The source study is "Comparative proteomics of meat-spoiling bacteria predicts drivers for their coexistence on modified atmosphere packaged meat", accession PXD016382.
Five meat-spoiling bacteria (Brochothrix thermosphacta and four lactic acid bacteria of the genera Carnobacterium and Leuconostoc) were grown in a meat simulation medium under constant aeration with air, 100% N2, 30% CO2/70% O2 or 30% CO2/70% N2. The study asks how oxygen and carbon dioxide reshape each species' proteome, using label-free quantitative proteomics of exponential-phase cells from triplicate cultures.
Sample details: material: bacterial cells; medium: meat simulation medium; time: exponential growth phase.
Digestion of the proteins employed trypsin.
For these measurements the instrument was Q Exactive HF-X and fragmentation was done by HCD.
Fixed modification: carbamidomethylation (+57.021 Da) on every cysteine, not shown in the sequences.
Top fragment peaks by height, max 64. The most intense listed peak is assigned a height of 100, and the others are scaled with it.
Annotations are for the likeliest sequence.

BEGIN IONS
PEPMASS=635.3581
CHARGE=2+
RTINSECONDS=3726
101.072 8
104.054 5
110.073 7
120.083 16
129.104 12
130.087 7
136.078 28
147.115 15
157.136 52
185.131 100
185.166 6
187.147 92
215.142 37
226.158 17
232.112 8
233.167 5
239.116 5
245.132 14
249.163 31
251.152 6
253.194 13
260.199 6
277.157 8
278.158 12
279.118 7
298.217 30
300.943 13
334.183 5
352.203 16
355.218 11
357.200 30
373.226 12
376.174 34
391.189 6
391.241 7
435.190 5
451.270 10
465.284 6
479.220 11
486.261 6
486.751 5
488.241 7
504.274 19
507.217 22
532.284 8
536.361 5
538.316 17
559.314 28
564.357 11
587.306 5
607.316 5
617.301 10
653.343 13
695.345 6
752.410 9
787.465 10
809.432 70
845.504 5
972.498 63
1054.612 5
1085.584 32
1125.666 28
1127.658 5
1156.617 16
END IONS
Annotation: 147.115 (y1 +K); 278.158 (y2 +M); 391.241 (y3 +L); 538.316 (y4 +F); 653.343 (y5 +D); 752.410 (y6 +V); 809.432 (y7 +G); 972.498 (y8 +Y); 486.751 (y8^2); 1085.584 (y9 +L); 1156.617 (y10 +A); 185.131 (b2 +IA); 298.217 (b3 +L); 129.104 (y1-H2O); 130.087 (y1-NH3); 157.136 (a2); 249.163 (int(LY-CO)); 277.157 (int(LY)); 334.183 (int(LYG)); 435.190 (int(YGVD)); 104.054 (Imm-M); 120.083 (Imm-F); 136.078 (Imm-Y)
Proposed peptide: IALYGVDFLMK - very strong, 99%
Precursor error: +14.0 ppm; Intensity explained: 50%; Bonds covered: 10 of 10; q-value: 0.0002; Taxon: Carnobacterium maltaromaticum; Neutral mass: 1268.702 Da; Residues the ladder does not order: none